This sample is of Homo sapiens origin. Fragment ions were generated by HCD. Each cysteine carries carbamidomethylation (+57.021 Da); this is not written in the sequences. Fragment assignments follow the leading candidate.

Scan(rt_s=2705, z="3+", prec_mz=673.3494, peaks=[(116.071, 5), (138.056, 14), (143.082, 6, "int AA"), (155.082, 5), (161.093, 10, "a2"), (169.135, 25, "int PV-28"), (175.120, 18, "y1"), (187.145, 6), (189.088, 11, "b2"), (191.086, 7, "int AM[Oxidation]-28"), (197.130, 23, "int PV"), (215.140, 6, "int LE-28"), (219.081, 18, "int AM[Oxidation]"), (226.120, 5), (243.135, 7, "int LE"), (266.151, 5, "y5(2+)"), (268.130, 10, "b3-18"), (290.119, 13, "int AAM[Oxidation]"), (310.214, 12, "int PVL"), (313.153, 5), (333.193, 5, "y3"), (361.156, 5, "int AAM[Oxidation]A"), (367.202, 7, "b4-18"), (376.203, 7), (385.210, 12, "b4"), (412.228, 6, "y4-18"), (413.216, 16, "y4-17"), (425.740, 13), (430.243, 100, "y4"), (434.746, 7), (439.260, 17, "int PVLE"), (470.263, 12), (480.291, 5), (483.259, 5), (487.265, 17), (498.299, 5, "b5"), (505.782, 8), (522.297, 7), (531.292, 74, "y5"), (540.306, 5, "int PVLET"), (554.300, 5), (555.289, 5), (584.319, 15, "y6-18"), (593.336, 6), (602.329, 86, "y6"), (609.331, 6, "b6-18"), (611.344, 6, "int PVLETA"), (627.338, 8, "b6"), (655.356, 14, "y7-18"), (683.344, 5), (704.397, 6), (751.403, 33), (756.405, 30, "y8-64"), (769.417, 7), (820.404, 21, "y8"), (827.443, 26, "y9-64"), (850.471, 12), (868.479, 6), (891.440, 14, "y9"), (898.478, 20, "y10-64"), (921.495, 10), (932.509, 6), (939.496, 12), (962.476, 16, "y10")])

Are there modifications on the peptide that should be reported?
Yep: oxidation on M14.

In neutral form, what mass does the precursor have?
Mass (neutral) 2017.026 Da, computed as (m/z − 1.00728) × 3.

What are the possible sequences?
TSPVLETAGTVAAM[Oxidation]AATPSAR (0.99)

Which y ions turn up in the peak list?
y1, y3, y4, y5, y6, y8, y9 and y10.

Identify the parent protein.
Pseudouridylate synthase TRUB1 (TRUB1, Q8WWH5), residues 18 to 38.

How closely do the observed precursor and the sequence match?
The m/z should be 673.3456 in theory, so the error is +5.6 ppm.

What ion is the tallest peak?
The signal at m/z 430.243 corresponds to y4, namely the last 4 residues (PSAR), charge 1+.